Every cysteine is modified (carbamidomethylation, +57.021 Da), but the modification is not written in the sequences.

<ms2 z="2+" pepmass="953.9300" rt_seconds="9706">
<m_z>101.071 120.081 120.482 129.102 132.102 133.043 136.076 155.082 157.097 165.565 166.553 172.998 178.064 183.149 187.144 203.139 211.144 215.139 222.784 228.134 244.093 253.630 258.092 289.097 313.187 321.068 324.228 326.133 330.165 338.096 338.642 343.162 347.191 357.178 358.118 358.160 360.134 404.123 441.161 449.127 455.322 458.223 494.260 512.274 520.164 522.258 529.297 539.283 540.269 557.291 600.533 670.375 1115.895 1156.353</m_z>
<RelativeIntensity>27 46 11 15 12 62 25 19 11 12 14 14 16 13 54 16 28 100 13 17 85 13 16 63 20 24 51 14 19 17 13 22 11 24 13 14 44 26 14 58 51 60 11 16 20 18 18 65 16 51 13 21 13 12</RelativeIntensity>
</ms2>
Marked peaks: [(132.102, "y1 +L"), (203.139, "y2 +A"), (215.139, "b2 +TL"), (330.165, "b3 +D"), (458.223, "b4 +Q"), (557.291, "b5 +V"), (670.375, "b6 +L"), (313.187, "y3-H2O"), (539.283, "b5-H2O"), (540.269, "b5-NH3"), (187.144, "a2"), (529.297, "a5"), (343.162, "int(DQV)"), (357.178, "int(LDQ)"), (358.160, "int(LED)"), (360.134, "int(CQA)"), (404.123, "int(DQC)"), (449.127, "int(QCC)"), (520.164, "int(CCQA)"), (101.071, "imm Q"), (133.043, "imm C(cam)")]
Ranking: {"TLDQVLEDVDQCCQAL": "good"}
Chemical formula: C77H127N21O31S2
Matched intensity: 51%
Bond coverage: 7 of 15
Neutral mass: 1905.845 Da
Termini: one end was not made by the enzyme

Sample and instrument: Species: Homo sapiens. For digestion, trypsin was used. Measured on Q Exactive HF (HCD).